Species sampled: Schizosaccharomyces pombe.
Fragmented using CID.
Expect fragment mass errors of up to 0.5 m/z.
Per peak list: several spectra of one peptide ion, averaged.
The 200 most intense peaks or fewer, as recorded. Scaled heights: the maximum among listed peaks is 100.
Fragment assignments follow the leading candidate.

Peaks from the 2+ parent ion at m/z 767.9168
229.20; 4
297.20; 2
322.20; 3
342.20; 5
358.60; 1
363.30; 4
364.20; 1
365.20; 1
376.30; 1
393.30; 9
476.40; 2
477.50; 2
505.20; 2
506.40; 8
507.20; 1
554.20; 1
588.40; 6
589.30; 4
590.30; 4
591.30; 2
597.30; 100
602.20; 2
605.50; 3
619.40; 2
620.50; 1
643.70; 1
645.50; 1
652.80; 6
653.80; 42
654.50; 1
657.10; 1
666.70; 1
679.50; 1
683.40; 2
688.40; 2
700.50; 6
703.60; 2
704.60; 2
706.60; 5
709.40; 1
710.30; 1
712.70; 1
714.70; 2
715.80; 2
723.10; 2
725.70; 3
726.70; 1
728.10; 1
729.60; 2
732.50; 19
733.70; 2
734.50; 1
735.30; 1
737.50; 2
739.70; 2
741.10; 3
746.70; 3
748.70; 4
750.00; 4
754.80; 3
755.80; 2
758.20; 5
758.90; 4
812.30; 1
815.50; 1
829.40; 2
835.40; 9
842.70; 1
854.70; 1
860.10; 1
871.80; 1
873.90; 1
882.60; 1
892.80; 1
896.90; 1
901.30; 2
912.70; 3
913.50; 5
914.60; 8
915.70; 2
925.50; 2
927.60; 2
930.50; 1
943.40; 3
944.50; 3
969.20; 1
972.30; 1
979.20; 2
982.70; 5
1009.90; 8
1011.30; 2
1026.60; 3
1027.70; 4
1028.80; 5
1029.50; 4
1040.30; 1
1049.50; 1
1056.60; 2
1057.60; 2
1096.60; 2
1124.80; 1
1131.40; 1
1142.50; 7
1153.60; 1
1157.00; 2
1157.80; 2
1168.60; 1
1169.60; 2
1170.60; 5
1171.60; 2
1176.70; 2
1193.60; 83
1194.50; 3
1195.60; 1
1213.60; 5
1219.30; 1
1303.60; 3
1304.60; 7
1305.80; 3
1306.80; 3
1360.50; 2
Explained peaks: 229.20 -> b2 | 322.20 -> y2 | 342.20 -> b3 | 393.30 -> y3 | 506.40 -> y4 | 507.20 -> y4 13C | 597.30 -> y10^2 | 605.50 -> y5 | 653.80 -> y11^2 | 700.50 -> b6 | 706.60 -> y6 | 829.40 -> b7 | 835.40 -> y7 | 913.50 -> b8-NH3 | 982.70 -> y8 | 1029.50 -> b9 | 1193.60 -> y10 | 1194.50 -> y10 13C | 1213.60 -> b11 | 1306.80 -> y11
Suggested sequence: DILPNFETVIAFR (prob. 0.99)
Mods: none | Formula: C72H111N17O20 | Monoisotopic mass: 1533.8191 Da | Bond coverage: 9 of 12 | Order not shown by the fragments: D1-I2, P4-N5, F12-R13